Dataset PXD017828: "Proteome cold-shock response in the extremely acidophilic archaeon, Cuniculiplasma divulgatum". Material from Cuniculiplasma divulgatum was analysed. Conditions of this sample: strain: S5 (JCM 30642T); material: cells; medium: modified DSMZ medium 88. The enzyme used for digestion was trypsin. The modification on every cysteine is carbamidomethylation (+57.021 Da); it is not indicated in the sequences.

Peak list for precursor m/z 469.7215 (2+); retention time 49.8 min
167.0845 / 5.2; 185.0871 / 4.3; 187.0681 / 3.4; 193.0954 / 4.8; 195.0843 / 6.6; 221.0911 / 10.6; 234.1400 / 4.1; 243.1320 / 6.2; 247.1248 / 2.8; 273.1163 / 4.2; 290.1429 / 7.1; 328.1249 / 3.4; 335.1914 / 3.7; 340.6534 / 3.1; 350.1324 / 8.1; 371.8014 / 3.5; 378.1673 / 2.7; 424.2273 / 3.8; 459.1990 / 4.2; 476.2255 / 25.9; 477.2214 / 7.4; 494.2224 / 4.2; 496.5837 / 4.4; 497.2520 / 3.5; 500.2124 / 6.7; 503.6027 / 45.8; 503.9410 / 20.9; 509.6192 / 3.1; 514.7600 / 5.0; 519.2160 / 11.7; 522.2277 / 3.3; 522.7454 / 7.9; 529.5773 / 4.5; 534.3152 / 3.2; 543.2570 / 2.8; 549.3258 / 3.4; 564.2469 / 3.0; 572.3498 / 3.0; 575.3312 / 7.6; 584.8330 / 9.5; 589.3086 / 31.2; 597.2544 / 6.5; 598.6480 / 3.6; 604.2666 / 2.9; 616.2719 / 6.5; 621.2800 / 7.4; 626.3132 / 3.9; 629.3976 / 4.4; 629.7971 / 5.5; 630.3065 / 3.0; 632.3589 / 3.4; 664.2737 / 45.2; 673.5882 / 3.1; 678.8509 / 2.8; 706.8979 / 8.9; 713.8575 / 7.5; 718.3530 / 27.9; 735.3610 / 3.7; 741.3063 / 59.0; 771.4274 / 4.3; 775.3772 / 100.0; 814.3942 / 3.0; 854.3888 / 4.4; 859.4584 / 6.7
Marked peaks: {"a2": 193.0954, "b2": 221.0911, "y2-17": 273.1163, "y2": 290.1429, "b3": 350.1324, "y3-17": 459.1990, "y3": 476.2255, "y4": 589.3086, "y5": 718.3530, "y6": 775.3772}
Peptide: YGELWDR, probability 0.99
Mods: none
Calculated monoisotopic mass: 937.4294 Da
Mass error: -1.0 ppm
Measured neutral mass: 937.428 Da
Residues whose order the peaks leave open: D6-R7